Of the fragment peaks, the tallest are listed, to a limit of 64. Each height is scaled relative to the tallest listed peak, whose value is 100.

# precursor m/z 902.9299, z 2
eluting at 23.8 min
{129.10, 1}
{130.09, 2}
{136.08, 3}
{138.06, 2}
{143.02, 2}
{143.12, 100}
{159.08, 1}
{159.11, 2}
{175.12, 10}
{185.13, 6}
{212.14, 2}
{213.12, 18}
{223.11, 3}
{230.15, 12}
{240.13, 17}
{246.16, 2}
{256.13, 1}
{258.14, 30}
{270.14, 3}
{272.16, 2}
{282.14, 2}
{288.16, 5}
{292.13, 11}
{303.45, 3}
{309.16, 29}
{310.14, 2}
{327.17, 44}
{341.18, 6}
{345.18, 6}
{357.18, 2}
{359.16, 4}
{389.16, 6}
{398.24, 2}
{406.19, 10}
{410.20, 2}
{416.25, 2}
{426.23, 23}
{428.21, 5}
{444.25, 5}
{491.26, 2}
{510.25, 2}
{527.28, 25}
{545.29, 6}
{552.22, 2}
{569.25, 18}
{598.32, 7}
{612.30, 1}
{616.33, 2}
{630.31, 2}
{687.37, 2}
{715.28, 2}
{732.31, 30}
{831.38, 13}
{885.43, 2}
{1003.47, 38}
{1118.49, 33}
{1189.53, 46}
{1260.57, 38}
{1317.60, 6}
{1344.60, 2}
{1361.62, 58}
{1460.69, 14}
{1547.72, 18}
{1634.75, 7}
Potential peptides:
1. (cam)-LSSVTAADTAVYYC(cam)AR | 90%
Modifications: carbamidomethylation on the N-terminus and carbamidomethylation on C14 | Monoisotopic mass: 1803.8461 Da | Matched intensity: 84% | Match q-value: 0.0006
Interpreted peaks: 175.12 = y1, 246.16 = y2, 406.19 = y3, 569.25 = y4, 732.31 = y5, 831.38 = y6, 1003.47 = y8, 1118.49 = y9, 1189.53 = y10, 1260.57 = y11, 1361.62 = y12, 1460.69 = y13, 1547.72 = y14, 1634.75 = y15, 258.14 = b2, 345.18 = b3, 444.25 = b4, 545.29 = b5, 616.33 = b6, 687.37 = b7, 389.16 = y3-NH3, 552.22 = y4-NH3, 715.28 = y5-NH3, 240.13 = b2-H2O, 327.17 = b3-H2O, 426.23 = b4-H2O, 527.28 = b5-H2O, 598.32 = b6-H2O, 885.43 = b9-H2O, 143.12 = a1, 230.15 = a2, 416.25 = a4, 270.14 = int SVT-H2O, 272.16 = int VTA, 288.16 = int SVT, 359.16 = int TAAD, 136.08 = imm Y

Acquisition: The sample comes from Homo sapiens. Recorded for this sample: material: sputum. Peptides were generated by digestion with trypsin. Analysis was carried out on Q Exactive HF.